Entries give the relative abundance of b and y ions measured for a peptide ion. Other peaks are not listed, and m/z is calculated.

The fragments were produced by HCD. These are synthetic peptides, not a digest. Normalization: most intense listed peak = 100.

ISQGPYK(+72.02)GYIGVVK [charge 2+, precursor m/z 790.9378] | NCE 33
147.113 24 y1
201.123 8 b2
246.181 33 y2
329.182 3 b3
345.250 5 y3
386.203 6 b4
402.271 43 y4
468.282 2 y8++
515.355 21 y5
549.813 3 y9++
598.340 41 y10++
626.850 22 y11++
646.320 2 b6
678.419 11 y6
690.880 2 y12++
734.396 1 y13++
735.440 100 y7
935.556 44 y8
1066.520 3 b9
1098.619 20 y9
1195.672 53 y10
1236.626 2 b11
1252.694 78 y11
1380.752 3 y12
1467.784 6 y13

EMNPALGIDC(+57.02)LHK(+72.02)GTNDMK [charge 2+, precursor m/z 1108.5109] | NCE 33
147.113 68 y1
261.090 40 b2
278.153 88 y2
375.133 49 b3
393.180 43 y3
472.186 29 b4
665.292 96 y6
865.408 100 y7
1002.467 78 y8

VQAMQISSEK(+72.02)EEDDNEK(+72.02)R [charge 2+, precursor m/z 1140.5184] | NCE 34
175.119 51 y1
228.134 94 b2
299.171 100 b3
618.321 33 y4
977.417 39 y7
1106.460 34 y8
1306.576 37 y9
1522.650 78 y11
1609.682 85 y12

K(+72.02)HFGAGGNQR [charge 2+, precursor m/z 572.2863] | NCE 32
175.119 8 y1
330.165 1 y7++
338.182 82 b2
417.220 1 y3
472.228 40 y9++
474.242 2 y4
485.251 16 b3
531.263 8 y5
542.272 3 b4
602.300 6 y6
613.309 4 b5
659.322 51 y7
670.331 1 b6
806.390 100 y8
841.395 2 b8
943.449 6 y9
969.454 2 b9

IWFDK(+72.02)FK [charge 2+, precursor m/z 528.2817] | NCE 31
147.113 10 y1
294.181 14 y2
300.171 25 b2
305.166 1 y4++
378.700 1 y5++
447.239 1 b3
471.740 1 y6++
494.297 24 y3
562.266 1 b4
609.324 21 y4
756.393 100 y5
762.382 1 b5
909.451 1 b6
942.472 40 y6

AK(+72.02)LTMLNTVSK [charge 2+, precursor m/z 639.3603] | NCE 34
147.113 29 y1
234.145 16 y2
272.160 100 b2
333.213 8 y3
385.245 23 b3
434.261 9 y4
548.304 15 y5
661.388 20 y6
792.428 18 y7
893.476 45 y8
1006.560 66 y9

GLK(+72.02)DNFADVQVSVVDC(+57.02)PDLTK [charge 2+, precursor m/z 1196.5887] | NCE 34
147.113 21 y1
171.113 11 b2
248.160 16 y2
361.245 13 y3
371.229 30 b3
486.256 18 b4
573.324 100 y5
747.367 19 b6

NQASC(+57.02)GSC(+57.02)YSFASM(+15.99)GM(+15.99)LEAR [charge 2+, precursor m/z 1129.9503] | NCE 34
175.119 16 y1
243.109 100 b2
246.156 57 y2
314.146 50 b3
375.199 20 y3
401.178 11 b4
926.407 21 y8
997.444 19 y9

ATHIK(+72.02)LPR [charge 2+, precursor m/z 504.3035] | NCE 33
173.092 4 b2
175.119 8 y1
272.172 20 y2
310.151 42 b3
349.732 3 y5++
385.256 18 y3
418.261 99 y6++
423.235 6 b4
468.785 15 y7++
585.372 98 y4
623.351 6 b5
698.456 100 y5
736.435 4 b6
835.515 26 y6
936.562 1 y7

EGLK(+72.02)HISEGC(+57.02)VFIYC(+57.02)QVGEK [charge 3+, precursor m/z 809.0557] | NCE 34
147.113 66 y1
187.071 25 b2
276.155 10 y2
333.177 100 y3
432.245 84 y4
483.748 16 b8++
512.259 12 b9++
560.304 44 y5
637.330 48 b5
750.414 82 b6
837.446 25 b7
966.489 33 b8
1023.511 44 b9
1063.506 27 y17++

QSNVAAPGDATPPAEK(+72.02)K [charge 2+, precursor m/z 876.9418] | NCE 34
147.113 7 y1
216.098 12 b2
330.141 11 b3
347.229 9 y2
429.209 7 b4
500.246 6 b5
571.283 7 b6
644.361 8 y5
741.414 100 y6
842.462 7 y7
913.499 8 y8
1028.526 3 y9
1085.547 4 y10
1182.600 58 y11
1253.637 16 y12
1324.674 14 y13

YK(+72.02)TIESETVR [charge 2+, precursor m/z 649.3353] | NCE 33
175.119 7 y1
274.187 1 y2
364.187 20 b2
375.235 4 y3
465.234 9 b3
504.278 2 y4
567.804 2 y9++
578.318 1 b4
591.310 16 y5
707.361 1 b5
720.352 24 y6
833.436 27 y7
934.484 100 y8
1134.600 6 y9